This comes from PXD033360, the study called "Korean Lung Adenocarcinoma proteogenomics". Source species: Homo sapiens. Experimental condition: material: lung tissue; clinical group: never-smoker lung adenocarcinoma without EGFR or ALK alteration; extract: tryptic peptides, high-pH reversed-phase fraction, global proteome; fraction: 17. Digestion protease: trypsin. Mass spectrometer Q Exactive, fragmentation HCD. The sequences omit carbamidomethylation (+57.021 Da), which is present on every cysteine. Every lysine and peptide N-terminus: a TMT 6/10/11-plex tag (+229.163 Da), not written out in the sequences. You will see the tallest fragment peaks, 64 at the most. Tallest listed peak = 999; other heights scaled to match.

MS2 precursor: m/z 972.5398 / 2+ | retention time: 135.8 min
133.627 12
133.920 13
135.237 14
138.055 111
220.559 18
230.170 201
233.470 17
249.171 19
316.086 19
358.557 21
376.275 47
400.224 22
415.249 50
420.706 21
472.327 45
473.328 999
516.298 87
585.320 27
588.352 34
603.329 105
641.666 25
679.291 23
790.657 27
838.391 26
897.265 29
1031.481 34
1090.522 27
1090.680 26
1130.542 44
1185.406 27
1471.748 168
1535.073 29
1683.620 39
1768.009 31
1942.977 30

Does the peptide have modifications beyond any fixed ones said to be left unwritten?
No.

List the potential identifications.
GQTSPGNCVLLDPK
Conf.: probable, 90%

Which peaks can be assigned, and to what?
473.33 y2, 230.17 whole tag, 1471.75 b12, 603.33 b4, 516.30 b3, 415.25 b2, 376.28 y1, 1130.54 b9, 1031.48 b8, 588.35 y3, 585.32 b4-H2O

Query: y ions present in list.
y1, y2 and y3.

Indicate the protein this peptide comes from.
Lymphocyte antigen 75 (LY75, O60449), residues 1481 to 1494.

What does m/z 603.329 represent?
Assignment for m/z 603.329: b4, i.e. the first 4 residues (GQTS), charge 1+.

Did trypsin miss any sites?
None present.